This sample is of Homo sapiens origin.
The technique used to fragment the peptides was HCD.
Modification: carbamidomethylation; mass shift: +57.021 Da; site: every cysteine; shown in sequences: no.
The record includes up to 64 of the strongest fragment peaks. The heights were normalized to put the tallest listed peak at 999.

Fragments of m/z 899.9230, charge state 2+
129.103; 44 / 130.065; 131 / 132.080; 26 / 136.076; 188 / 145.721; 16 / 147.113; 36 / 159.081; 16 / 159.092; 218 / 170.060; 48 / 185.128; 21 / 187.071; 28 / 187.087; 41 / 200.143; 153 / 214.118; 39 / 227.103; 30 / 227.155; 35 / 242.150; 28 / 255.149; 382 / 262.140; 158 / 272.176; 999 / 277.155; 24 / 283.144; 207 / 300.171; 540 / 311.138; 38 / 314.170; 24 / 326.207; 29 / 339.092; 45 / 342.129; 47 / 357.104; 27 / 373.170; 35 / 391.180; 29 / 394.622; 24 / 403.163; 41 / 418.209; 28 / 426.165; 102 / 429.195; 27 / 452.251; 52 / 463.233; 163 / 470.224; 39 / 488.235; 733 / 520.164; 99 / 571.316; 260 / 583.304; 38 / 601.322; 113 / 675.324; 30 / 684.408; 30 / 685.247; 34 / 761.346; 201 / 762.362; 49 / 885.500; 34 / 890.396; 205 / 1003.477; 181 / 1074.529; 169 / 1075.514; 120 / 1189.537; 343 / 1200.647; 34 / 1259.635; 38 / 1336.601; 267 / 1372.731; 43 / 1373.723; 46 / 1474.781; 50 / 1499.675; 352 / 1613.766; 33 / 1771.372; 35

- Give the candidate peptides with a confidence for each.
  WLYFDALECLPEDK
Match confidence: almost certain, 99%
Other candidates: none close

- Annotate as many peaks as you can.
  y1-H2O 129.103 | Imm-Y 136.076 | y1 147.113 | Imm-W 159.092 | int(AL) 185.128 | int(DA) 187.071 | int(PE) 227.103 | y2 262.140 | a2 272.176 | int(LY) 277.155 | int(YF-CO) 283.144 | b2 300.171 | int(YF) 311.138 | int(ALE) 314.170 | int(PED) 342.129 | y3-H2O 373.170 | y3 391.180 | int(LEC) 403.163 | int(YFD) 426.165 | int(DALE) 429.195 | b3 463.233 | y4-H2O 470.224 | y4 488.235 | y5-H2O 583.304 | y5 601.322 | y6 761.346 | y7 890.396 | y8 1003.477 | y9 1074.529 | y10 1189.537 | y11 1336.601 | y12 1499.675

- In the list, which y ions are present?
  y1, y2, y3, y4, y5, y6, y7, y8, y9, y10, y11 and y12.